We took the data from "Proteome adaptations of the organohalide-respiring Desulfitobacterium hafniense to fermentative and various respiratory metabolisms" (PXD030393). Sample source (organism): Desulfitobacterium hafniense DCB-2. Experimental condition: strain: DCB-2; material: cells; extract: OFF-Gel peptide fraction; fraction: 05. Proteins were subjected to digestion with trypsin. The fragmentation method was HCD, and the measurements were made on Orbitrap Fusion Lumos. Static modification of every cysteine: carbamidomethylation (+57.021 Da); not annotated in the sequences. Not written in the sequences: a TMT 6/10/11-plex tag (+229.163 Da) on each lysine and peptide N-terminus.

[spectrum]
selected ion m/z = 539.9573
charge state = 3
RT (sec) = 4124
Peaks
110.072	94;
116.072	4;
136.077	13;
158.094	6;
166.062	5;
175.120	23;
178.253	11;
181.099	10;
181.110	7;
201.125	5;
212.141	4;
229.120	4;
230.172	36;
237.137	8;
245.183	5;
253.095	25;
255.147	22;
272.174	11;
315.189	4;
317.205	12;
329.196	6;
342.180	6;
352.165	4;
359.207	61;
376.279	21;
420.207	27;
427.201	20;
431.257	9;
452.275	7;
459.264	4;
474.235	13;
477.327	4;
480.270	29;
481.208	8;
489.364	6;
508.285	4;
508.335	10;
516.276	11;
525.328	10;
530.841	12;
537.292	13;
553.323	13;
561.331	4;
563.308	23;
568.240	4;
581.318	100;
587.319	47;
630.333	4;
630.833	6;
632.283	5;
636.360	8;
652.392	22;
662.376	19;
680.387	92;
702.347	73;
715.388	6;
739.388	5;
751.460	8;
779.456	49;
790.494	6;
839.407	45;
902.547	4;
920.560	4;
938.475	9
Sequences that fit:
1. SYTVVHDLDSPR [99%]
Modifications: only the fixed ones; Elemental formula: C68[13C]4H113N18[15N]O23; Theoretical neutral mass: 1616.8361 Da; Matched intensity: 81%; Bond coverage: 11 of 11; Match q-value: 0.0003; Taxon: Desulfitobacterium hafniense; Measured neutral mass: 1616.850 Da; Termini: one end was not made by the enzyme; Order taken from the database: none
Marked peaks: 175.120 is y1 +R, 272.174 is y2 +P, 359.207 is y3 +S, 474.235 is y4 +D, 587.319 is y5 +L, 702.347 is y6 +D, 839.407 is y7 +H, 420.207 is y7++, 938.475 is y8 +V, 317.205 is b1 +S, 480.270 is b2 +Y, 581.318 is b3 +T, 680.387 is b4 +V, 779.456 is b5 +V, 516.276 is b7++ +HD, 630.333 is b9++ +LD, 158.094 is y1-NH3, 255.147 is y2-NH3, 342.180 is y3-NH3, 563.308 is b3-H2O, 662.376 is b4-H2O, 452.275 is a2, 553.323 is a3, 652.392 is a4, 751.460 is a5, 201.125 is TV internal, 229.120 is DL internal, 237.137 is VH internal, 253.095 is HD internal, 352.165 is VHD internal, 481.208 is HDLD internal, 110.072 is imm H, 136.077 is imm Y, 230.172 is whole tag